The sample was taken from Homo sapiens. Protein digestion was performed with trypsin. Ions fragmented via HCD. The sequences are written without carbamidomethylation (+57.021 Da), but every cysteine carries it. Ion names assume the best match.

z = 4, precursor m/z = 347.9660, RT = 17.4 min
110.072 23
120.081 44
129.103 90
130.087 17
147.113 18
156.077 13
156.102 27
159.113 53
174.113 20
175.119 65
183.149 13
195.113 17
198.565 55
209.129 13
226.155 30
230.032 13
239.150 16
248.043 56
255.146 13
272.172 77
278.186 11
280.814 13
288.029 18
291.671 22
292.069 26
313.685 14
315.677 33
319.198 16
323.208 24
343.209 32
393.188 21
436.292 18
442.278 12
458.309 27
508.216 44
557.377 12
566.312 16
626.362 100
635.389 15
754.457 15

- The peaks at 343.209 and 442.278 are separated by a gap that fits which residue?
  The interval measures 99.069 and matches valine (V), residue mass 99.068.

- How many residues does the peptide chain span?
  13 amino acid residues.

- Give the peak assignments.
  y1 +R = 175.119; y2 +P = 272.172; y3 +A = 343.209; y4 +V = 442.278; y6 +PS = 626.362; y6^2 = 313.685; y7 +K = 754.457; b2 +KP = 226.155; b3 +P = 323.208; b4 +L = 436.292; b6 +AQ = 635.389; y2-NH3 = 255.146; b2-NH3 = 209.129

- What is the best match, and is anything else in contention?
  KPPLAQKPSVAPR [very strong]

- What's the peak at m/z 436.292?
  m/z 436.292 corresponds to b4, i.e. the first 4 residues (KPPL), charge 1+.

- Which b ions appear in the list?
  b2, b3, b4 and b6.

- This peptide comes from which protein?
  Huntingtin-interacting protein 1-related protein (HIP1R, O75146), residues 1037 to 1049.